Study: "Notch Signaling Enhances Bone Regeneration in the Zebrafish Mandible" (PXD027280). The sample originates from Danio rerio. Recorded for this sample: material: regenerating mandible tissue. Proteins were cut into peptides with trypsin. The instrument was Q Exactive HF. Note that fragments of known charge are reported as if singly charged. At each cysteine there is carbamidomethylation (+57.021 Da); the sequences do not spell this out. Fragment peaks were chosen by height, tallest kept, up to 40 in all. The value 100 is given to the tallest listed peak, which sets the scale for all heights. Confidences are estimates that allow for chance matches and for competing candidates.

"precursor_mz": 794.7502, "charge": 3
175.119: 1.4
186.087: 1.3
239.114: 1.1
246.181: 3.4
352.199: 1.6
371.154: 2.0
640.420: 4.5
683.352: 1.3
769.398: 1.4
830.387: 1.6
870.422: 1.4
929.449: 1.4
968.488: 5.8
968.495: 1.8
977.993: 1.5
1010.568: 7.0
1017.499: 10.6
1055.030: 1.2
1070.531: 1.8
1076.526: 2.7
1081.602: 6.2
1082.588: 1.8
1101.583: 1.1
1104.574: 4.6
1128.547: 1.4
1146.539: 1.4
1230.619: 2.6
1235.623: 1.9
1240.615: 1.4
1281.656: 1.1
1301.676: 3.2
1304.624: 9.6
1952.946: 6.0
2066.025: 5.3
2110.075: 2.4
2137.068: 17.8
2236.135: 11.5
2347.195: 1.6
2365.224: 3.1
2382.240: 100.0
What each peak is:
m/z 186.09: b2
m/z 246.18: y2
m/z 769.40: b7
m/z 968.49: b9
m/z 1101.58: y10
m/z 1281.66: b12
m/z 1301.68: y12
m/z 1952.95: b18
m/z 2066.03: b19
m/z 2137.07: b20
m/z 2236.14: b21
m/z 2382.24: prec
Candidate sequences:
  GQRANLEAQIAEAEERGELAVK (confidence 0.90)
Elemental formula: C99H168N32O36
Calculated monoisotopic mass: 2381.2299 Da
Intensity explained: 66%
Backbone bonds with an ion: 9 of 21
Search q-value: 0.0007
Residues whose order the peaks leave open: G1-Q2, R3-E7, A8-Q9, A11-E12, A13-E18